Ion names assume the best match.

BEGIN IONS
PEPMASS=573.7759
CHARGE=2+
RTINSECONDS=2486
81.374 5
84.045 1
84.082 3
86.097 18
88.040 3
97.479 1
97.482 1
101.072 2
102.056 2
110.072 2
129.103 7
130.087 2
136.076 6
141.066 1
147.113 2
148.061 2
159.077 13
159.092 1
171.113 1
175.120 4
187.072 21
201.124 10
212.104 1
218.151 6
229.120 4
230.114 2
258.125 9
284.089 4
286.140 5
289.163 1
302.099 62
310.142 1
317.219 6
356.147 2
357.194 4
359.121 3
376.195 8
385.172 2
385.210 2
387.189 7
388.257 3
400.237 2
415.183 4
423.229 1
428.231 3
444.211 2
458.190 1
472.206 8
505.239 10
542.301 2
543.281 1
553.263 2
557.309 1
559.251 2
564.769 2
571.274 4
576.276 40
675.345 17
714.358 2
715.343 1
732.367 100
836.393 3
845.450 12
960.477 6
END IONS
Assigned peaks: {"175.120": "y1 +R", "289.163": "y2 +N", "376.195": "y3 +S", "505.239": "y4 +E", "576.276": "y5 +A", "675.345": "y6 +V", "732.367": "y7 +G", "845.450": "y8 +I", "423.229": "y8++", "960.477": "y9 +D", "187.072": "b2 +DA", "302.099": "b3 +D", "415.183": "b4 +I", "472.206": "b5 +G", "571.274": "b6 +V", "559.251": "y5-NH3", "714.358": "y7-H2O", "715.343": "y7-NH3", "284.089": "b3-H2O", "553.263": "b6-H2O", "88.040": "a1", "159.077": "a2", "387.189": "a4", "444.211": "a5", "543.281": "a6", "564.769": "precursor-H2O++", "171.113": "internal-IG", "201.124": "internal-DI-CO", "229.120": "internal-DI", "286.140": "internal-DIG", "385.210": "internal-DIGV", "84.045": "imm(E-H2O)", "86.097": "imm(L/I)", "102.056": "imm(E)"}
Proposed sequence: DADIGVAESNR, 99%
Mods: none | Formula: C45H75N15O20 | Calculated mass: 1145.5313 Da | Precursor error: +5.2 ppm | Explained intensity: 81% | Bond coverage: 9 of 10 | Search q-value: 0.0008

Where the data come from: The enzyme used for digestion was trypsin. Fragment spectra were generated by HCD and measured on Q Exactive.